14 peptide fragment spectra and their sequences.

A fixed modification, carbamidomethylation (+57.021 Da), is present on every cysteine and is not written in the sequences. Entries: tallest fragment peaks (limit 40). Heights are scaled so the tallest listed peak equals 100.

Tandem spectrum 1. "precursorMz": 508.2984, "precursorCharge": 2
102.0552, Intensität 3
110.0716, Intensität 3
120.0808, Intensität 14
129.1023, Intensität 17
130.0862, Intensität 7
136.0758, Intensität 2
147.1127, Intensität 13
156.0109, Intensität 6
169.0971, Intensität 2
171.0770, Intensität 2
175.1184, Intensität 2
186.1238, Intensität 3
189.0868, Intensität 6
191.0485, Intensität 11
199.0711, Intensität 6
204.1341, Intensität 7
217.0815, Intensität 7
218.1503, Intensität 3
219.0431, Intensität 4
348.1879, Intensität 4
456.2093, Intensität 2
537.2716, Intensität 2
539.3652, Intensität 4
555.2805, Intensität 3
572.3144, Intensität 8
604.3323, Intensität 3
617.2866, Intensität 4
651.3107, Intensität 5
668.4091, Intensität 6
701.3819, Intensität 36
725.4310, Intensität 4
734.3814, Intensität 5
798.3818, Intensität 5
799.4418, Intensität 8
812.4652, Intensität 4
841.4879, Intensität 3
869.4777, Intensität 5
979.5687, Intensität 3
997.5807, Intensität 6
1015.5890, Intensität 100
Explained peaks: 147.1127 y1 | 204.1341 y2 | 348.1879 y4 | 539.3652 b5 | 668.4091 b6 | 725.4310 b7 | 812.4652 b8 | 869.4777 b9 | 129.1023 y1-H2O | 130.0862 y1-NH3 | 186.1238 y2-H2O | 841.4879 a9 | 1015.5890 precursor | 102.0552 imm(E)
Peptide call: RVLAVEGSGK [99%]
Protein's organism: Danio rerio | Measured neutral mass: 1014.582 Da

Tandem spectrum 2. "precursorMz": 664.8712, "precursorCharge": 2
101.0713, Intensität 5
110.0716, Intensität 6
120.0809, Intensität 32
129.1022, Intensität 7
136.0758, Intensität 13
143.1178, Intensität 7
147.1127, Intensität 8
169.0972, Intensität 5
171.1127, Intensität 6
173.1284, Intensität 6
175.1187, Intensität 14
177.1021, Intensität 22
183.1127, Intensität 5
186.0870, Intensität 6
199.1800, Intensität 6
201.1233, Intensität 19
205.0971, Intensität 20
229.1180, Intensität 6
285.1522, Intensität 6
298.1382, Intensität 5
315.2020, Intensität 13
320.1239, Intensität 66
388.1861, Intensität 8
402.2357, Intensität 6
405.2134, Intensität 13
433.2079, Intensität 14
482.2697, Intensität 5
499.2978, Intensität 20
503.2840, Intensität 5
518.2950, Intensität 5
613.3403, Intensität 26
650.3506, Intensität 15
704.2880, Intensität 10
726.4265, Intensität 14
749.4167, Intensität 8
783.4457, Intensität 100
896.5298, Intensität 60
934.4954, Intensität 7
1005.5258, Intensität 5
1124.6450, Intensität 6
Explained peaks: 175.1187 y1 | 499.2978 y4 | 613.3403 y5 | 726.4265 y6 | 783.4457 y7 | 896.5298 y8 | 1124.6450 y10 | 205.0971 b2 | 320.1239 b3 | 433.2079 b4 | 482.2697 y4-NH3 | 177.1021 a2 | 405.2134 a4 | 143.1178 int. LG-CO | 171.1127 int. LG | 201.1233 int. DI-CO | 229.1180 int. DI | 101.0713 imm(Q) | 120.0809 imm(F)
Peptide call: GFDILGINPVQR [99%]
Protein's organism: Danio rerio | Measured neutral mass: 1327.728 Da

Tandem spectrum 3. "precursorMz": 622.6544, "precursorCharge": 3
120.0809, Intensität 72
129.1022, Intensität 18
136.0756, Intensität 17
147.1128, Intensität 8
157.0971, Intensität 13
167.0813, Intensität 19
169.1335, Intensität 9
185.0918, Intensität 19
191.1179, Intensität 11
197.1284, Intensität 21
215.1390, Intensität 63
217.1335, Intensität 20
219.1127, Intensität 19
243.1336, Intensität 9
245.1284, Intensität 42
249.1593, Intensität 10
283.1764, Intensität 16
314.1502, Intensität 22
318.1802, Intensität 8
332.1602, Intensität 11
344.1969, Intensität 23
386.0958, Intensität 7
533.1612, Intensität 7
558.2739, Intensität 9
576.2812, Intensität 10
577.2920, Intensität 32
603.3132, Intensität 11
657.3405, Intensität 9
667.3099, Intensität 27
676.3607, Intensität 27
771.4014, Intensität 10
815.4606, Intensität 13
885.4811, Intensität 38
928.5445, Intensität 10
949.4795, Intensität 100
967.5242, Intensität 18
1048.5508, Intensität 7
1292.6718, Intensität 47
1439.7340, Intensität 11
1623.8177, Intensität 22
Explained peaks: 147.1128 y1 | 667.3099 y5 | 949.4795 y8 | 1048.5508 y9 | 1292.6718 y11 | 1439.7340 y12 | 1623.8177 y14 | 243.1336 b2 | 129.1022 y1-H2O | 603.3132 y5-CH4SO | 885.4811 y8-CH4SO | 215.1390 a2 | 157.0971 int. PS-CO | 167.0813 int. PS-H2O | 169.1335 int. VP-CO | 185.0918 int. PS | 197.1284 int. VP | 217.1335 int. FP-CO | 245.1284 int. FP | 283.1764 int. PGK | 314.1502 int. PSF-H2O | 332.1602 int. PSF | 344.1969 int. PFV | 576.2812 int. PSFPF | 120.0809 imm(F)
Peptide call: ELPSFPFVPGKPFEM(+15.99)K [90%]
Protein's organism: Danio rerio | Measured neutral mass: 1864.941 Da

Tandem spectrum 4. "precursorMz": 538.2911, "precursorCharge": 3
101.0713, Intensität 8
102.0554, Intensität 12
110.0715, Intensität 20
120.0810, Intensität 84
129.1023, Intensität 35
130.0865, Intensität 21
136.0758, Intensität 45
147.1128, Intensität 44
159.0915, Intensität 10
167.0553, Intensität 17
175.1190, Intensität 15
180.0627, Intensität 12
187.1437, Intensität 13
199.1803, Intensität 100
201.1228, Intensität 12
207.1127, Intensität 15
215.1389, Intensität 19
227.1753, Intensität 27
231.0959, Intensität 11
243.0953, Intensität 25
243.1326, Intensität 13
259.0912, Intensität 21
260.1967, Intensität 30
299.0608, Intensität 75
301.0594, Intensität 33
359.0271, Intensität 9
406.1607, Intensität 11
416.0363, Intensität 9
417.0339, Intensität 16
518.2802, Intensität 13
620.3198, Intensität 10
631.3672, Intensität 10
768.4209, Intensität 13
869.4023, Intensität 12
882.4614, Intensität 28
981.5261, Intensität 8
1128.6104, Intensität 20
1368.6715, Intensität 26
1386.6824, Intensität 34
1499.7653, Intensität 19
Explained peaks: 147.1128 y1 | 260.1967 y2 | 518.2802 y4 | 631.3672 y5 | 768.4209 y6 | 882.4614 y7 | 981.5261 y8 | 1128.6104 y9 | 1386.6824 y11 | 1499.7653 y12 | 227.1753 b2 | 129.1023 y1-H2O | 130.0865 y1-NH3 | 620.3198 y10-H2O²⁺ | 1368.6715 y11-H2O | 199.1803 a2 | 215.1389 int. LE-CO | 231.0959 int. EE-CO | 243.1326 int. LE | 259.0912 int. EE | 406.1607 int. EEF | 102.0554 imm(E) | 110.0715 imm(H) | 120.0810 imm(F)
Peptide call: LLEEFVNHIEELK [99%]
Protein's organism: Danio rerio | Measured neutral mass: 1611.851 Da

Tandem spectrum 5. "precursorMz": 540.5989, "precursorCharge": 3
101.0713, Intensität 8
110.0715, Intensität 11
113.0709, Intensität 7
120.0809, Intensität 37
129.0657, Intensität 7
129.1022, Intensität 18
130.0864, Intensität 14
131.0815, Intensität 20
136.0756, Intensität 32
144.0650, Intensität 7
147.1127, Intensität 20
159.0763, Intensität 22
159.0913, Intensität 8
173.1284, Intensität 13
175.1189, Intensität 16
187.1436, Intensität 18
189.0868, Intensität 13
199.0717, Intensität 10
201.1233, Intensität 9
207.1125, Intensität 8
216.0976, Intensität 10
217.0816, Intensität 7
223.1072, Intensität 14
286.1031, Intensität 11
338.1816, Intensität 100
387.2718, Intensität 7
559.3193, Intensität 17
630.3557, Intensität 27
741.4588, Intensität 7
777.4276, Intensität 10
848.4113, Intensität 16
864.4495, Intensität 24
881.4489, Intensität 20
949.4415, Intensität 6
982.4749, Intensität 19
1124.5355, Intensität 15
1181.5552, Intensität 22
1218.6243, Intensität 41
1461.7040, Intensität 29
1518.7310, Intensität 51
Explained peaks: 175.1189 y1 | 338.1816 y2 | 949.4415 y7 | 1218.6243 y9 | 1461.7040 y12 | 1518.7310 y13 | 159.0763 b2 | 216.0976 b3 | 131.0815 a2 | 101.0713 int. GA-CO | 129.0657 int. GA | 136.0756 imm(Y)
Peptide call: TGGADIRGYYLDYR [99%]
Protein's organism: Danio rerio | Measured neutral mass: 1618.775 Da

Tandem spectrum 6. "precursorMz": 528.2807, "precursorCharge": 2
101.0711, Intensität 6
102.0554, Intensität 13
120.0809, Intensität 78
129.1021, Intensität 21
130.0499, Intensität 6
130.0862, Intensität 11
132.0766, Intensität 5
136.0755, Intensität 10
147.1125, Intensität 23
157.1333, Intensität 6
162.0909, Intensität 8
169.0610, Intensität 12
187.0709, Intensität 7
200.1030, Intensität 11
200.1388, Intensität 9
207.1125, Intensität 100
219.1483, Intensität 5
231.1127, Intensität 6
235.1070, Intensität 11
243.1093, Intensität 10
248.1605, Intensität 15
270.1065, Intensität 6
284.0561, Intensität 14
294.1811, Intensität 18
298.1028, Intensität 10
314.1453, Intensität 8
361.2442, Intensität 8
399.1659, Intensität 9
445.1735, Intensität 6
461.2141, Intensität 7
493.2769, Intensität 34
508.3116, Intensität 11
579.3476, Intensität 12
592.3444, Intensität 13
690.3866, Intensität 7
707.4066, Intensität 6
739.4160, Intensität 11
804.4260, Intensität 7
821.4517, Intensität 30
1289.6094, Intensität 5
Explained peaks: 147.1125 y1 | 248.1605 y2 | 361.2442 y3 | 508.3116 y4 | 579.3476 y5 | 707.4066 y6 | 821.4517 y7 | 235.1070 b2 | 129.1021 y1-H2O | 130.0862 y1-NH3 | 690.3866 y6-NH3 | 804.4260 y7-NH3 | 207.1125 a2 | 200.1030 int. QA | 243.1093 int. NQ | 314.1453 int. NQA | 461.2141 int. FNQA | 101.0711 imm(Q) | 120.0809 imm(F)
Peptide call: SFNQAFLTK [99%]
Protein's organism: Danio rerio | Measured neutral mass: 1054.547 Da

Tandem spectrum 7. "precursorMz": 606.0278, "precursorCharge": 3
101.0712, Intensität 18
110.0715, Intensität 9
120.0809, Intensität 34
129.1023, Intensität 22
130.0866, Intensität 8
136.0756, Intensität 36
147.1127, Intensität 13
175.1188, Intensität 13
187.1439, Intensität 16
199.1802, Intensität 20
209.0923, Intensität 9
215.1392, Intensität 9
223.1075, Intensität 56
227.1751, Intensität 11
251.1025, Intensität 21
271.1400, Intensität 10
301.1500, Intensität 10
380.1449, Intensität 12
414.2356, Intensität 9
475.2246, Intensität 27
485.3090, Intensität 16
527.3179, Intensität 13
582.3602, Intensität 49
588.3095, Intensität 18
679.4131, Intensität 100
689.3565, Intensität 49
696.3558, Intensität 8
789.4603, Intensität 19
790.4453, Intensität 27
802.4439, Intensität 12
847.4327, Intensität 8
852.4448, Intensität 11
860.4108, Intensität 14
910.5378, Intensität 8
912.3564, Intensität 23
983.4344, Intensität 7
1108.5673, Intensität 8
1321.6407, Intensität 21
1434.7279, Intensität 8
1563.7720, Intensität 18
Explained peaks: 147.1127 y1 | 485.3090 y4 | 582.3602 y5 | 679.4131 y6 | 227.1751 b2 | 527.3179 b5 | 910.5378 b9 | 129.1023 y1-H2O | 130.0866 y1-NH3 | 790.4453 y7-NH3 | 199.1802 a2 | 271.1400 int. VNG | 301.1500 int. SNV | 414.2356 int. LSNV | 101.0712 imm(Q)
Peptide call: LLSNVLVNGVQPPPLQK [90%]
Protein's organism: Danio rerio | Measured neutral mass: 1815.062 Da

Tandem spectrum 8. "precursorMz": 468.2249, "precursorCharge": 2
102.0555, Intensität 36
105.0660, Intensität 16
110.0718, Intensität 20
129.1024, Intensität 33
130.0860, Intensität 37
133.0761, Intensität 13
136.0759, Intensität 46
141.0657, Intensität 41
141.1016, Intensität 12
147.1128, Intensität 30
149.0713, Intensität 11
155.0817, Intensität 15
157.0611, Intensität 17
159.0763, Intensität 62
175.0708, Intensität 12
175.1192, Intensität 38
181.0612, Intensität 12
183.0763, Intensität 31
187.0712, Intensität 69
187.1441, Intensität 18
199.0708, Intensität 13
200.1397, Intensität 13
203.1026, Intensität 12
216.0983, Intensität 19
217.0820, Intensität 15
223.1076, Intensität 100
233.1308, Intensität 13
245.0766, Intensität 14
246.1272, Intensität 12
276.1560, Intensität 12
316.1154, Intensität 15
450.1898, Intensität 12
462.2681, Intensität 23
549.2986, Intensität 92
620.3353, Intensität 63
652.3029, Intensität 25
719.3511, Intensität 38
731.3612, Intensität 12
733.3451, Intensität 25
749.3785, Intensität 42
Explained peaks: 175.1192 y1 | 462.2681 y4 | 549.2986 y5 | 620.3353 y6 | 749.3785 y7 | 187.0712 b2 | 316.1154 b3 | 731.3612 y7-H2O | 159.0763 a2 | 102.0555 imm(E)
Peptide call: ADEASSSLR [99%]
Protein's organism: Danio rerio | Measured neutral mass: 934.435 Da

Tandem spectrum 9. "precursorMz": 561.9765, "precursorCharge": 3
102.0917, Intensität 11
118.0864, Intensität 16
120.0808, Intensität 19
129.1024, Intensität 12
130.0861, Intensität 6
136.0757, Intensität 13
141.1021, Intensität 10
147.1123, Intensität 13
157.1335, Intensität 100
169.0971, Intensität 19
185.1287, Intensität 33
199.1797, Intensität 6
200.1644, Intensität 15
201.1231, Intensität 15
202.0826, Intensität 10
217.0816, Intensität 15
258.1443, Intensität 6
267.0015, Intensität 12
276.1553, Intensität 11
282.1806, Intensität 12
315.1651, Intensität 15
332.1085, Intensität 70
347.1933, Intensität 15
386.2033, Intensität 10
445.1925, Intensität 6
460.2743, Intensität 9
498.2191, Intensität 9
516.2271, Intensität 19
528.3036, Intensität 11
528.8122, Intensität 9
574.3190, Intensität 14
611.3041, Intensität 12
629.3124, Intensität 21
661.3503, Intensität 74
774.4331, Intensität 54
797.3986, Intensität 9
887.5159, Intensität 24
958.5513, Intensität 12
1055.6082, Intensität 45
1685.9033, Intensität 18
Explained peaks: 147.1123 y1 | 276.1553 y2 | 347.1933 y3 | 460.2743 y4 | 574.3190 y5 | 661.3503 y6 | 774.4331 y7 | 887.5159 y8 | 958.5513 y9 | 1055.6082 y10 | 528.3036 y10²⁺ | 185.1287 b2 | 516.2271 b5 | 629.3124 b6 | 797.3986 b8 | 129.1024 y1-H2O | 130.0861 y1-NH3 | 258.1443 y2-H2O | 498.2191 b5-H2O | 611.3041 b6-H2O | 157.1335 a2 | 141.1021 int. PA-CO | 169.0971 int. PA | 201.1231 int. LS | 202.0826 int. SN | 217.0816 int. TD | 282.1806 int. LPA | 315.1651 int. LSN | 332.1085 int. TDD | 386.2033 int. SNLA | 445.1925 int. ITDD
Peptide call: AITDDLPALLSNLAEK [99%]
Protein's organism: Danio rerio | Measured neutral mass: 1682.908 Da

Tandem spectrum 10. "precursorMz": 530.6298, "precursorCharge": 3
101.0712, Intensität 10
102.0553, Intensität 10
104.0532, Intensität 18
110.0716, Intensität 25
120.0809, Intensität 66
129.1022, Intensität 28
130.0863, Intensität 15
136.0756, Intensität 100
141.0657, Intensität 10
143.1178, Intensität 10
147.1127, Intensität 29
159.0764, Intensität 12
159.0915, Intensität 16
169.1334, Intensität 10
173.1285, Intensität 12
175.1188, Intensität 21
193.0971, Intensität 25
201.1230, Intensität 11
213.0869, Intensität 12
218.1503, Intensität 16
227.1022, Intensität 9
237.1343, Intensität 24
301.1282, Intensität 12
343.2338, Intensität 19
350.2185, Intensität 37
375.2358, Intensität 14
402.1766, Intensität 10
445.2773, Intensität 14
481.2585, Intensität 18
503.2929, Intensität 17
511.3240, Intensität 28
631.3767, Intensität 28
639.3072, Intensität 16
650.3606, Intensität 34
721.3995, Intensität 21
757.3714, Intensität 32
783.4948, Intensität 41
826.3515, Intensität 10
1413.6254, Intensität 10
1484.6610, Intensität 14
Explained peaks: 147.1127 y1 | 218.1503 y2 | 783.4948 y7 | 237.1343 b2 | 350.2185 b3 | 481.2585 b4 | 129.1022 y1-H2O | 130.0863 y1-NH3 | 201.1230 y2-NH3 | 102.0553 imm(E) | 104.0532 imm(M) | 110.0716 imm(H)
Peptide call: VHIMPDNPEILLAK [90%]
Protein's organism: Danio rerio | Measured neutral mass: 1588.868 Da

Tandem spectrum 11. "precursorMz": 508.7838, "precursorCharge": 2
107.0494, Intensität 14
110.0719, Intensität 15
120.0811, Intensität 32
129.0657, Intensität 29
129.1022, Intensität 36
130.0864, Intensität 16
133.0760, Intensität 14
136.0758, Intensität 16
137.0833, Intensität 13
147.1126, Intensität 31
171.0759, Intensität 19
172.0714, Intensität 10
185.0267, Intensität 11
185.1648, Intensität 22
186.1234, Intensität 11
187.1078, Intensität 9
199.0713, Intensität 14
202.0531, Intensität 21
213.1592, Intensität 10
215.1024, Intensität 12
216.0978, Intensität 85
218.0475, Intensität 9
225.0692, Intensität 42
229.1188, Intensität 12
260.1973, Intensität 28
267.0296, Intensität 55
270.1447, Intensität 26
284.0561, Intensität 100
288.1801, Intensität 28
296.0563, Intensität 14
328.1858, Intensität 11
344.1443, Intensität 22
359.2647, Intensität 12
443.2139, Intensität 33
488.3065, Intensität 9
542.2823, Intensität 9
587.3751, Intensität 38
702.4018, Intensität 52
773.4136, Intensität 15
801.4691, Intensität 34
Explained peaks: 147.1126 y1 | 260.1973 y2 | 359.2647 y3 | 488.3065 y4 | 587.3751 y5 | 702.4018 y6 | 801.4691 y7 | 216.0978 b2 | 129.1022 y1-H2O | 130.0864 y1-NH3 | 199.0713 b2-NH3 | 328.1858 int. VEV | 344.1443 int. DVE | 443.2139 int. VDVE
Peptide call: TNVDVEVLK [99%]
Protein's organism: Danio rerio | Measured neutral mass: 1015.553 Da

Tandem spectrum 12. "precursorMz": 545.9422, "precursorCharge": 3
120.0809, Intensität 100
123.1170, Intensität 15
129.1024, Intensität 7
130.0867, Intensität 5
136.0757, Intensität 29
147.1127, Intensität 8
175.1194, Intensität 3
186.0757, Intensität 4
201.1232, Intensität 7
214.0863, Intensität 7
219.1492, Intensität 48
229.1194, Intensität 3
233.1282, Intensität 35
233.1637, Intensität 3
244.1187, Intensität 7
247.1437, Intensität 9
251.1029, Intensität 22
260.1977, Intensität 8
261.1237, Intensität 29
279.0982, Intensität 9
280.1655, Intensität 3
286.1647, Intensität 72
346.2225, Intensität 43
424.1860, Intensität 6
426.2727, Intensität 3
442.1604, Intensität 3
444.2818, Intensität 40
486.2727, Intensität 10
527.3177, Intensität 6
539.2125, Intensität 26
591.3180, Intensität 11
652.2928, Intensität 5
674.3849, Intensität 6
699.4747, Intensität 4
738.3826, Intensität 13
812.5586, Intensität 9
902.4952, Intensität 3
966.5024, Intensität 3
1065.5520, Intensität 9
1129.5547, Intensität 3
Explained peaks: 147.1127 y1 | 260.1977 y2 | 444.2818 y4 | 591.3180 y5 | 738.3826 y6 | 966.5024 y8 | 1129.5547 y9 | 247.1437 b2 | 129.1024 y1-H2O | 130.0867 y1-NH3 | 426.2727 y4-H2O | 527.3177 y5-CH4SO | 674.3849 y6-CH4SO | 902.4952 y8-CH4SO | 219.1492 a2 | 201.1232 int. SL | 229.1194 int. DL | 233.1282 int. PY-CO | 251.1029 int. YD-CO | 261.1237 int. PY | 279.0982 int. YD | 424.1860 int. PYY | 442.1604 int. YYD | 539.2125 int. PYYD | 652.2928 int. PYYDL | 120.0809 imm(F) | 136.0757 imm(Y)
Peptide call: FVPYYDLFM(+15.99)PSLK [99%]
Protein's organism: Danio rerio | Measured neutral mass: 1634.805 Da

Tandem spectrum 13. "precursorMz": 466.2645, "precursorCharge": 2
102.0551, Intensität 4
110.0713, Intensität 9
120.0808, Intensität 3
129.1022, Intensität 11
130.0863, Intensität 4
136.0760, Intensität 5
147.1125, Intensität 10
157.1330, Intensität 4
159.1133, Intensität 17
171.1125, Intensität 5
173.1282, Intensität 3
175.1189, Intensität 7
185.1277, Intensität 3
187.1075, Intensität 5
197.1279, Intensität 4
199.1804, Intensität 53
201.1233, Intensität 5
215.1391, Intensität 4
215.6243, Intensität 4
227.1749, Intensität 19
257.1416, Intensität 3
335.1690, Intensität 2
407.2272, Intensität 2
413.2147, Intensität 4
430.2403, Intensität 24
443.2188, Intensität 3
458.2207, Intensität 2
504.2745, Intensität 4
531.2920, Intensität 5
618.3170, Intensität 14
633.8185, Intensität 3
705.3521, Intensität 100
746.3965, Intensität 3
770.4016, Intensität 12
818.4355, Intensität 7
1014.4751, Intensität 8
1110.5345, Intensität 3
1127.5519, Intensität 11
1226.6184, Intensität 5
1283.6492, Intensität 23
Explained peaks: 175.1189 y1 | 430.2403 y4 | 215.6243 y4²⁺ | 531.2920 y5 | 618.3170 y6 | 705.3521 y7 | 818.4355 y8 | 227.1749 b2 | 413.2147 y4-NH3 | 257.1416 y5-H2O²⁺ | 199.1804 a2 | 173.1282 int. LS-CO | 201.1233 int. LS
Peptide call: LLSSTPASR [99%]
Protein's organism: Danio rerio | Measured neutral mass: 930.514 Da

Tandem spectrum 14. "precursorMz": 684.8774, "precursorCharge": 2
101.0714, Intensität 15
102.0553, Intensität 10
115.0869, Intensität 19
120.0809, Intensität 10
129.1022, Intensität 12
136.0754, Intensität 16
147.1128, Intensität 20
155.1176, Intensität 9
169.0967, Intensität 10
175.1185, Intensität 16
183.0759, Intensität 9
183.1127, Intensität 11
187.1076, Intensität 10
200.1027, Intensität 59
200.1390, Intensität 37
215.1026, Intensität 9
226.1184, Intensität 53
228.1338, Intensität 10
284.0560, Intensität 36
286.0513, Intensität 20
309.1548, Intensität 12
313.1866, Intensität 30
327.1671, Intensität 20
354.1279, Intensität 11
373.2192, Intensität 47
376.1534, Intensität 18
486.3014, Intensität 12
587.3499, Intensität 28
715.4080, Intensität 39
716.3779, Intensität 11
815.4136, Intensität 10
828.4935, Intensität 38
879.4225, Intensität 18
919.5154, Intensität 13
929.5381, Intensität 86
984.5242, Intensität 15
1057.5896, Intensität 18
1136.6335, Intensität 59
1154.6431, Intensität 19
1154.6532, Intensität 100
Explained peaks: 175.1185 y1 | 373.2192 y3 | 486.3014 y4 | 587.3499 y5 | 715.4080 y6 | 828.4935 y7 | 929.5381 y8 | 1057.5896 y9 | 1154.6532 y10 | 215.1026 b2 | 1136.6335 y10-H2O | 187.1076 a2 | 226.1184 int. PQ | 309.1548 int. PQT-H2O | 327.1671 int. PQT | 101.0714 imm(Q)
Peptide call: VDPQTLQTLPTR [99%]
Protein's organism: Danio rerio | Measured neutral mass: 1367.740 Da

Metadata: Sample organism: Danio rerio. 25 larval heads lysed in LYSE buffer with beads and sonication; iST kit (PreOmics) digestion; C18 nano-LC (Ultimate 3000 RSLCnano) on Q Exactive, HCD; MaxQuant label-free quantification. The sample was digested using trypsin. The mass spectrometer used for acquisition was Q Exactive. Peaks come from MaxQuant's processed lists, in which most multiply charged fragments are given as 1+.